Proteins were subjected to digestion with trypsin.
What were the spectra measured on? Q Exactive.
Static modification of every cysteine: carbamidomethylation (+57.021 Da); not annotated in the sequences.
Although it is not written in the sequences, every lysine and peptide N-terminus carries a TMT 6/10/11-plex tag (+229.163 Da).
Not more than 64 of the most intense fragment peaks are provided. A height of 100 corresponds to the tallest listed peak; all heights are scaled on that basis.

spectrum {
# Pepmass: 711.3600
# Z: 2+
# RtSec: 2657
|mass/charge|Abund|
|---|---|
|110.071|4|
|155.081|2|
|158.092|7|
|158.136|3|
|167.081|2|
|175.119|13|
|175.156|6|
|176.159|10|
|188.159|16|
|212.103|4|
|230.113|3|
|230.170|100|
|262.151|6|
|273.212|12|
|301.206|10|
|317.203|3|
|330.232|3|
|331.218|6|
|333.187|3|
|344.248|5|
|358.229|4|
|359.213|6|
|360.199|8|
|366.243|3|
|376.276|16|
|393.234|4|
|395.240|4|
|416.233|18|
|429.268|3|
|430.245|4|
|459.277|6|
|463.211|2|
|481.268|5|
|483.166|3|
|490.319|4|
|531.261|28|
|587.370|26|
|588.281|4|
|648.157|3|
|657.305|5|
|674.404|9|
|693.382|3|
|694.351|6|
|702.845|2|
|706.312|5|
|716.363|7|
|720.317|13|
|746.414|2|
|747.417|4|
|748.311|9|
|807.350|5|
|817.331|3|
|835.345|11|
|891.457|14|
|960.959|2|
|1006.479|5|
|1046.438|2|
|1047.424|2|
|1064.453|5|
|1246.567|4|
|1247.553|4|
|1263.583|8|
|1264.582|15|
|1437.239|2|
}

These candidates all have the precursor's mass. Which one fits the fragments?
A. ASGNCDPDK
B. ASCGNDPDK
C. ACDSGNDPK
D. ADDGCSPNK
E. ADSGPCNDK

D, namely ADDGCSPNK. Matches among the b and y ions: 3 for A, 3 for B, 4 for C, 13 for D and 5 for E.

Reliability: 0.99
Peak assignments:
mz,ion
376.276,y1
490.319,y2
587.370,y3
674.404,y4
891.457,y6
1006.479,y7
301.206,b1
416.233,b2
531.261,b3
588.281,b4
748.311,b5
835.345,b6
1046.438,b8
817.331,b6-H2O
273.212,a1
720.317,a5
807.350,a6
702.845,parent-NH3 2+
230.170,cleaved tag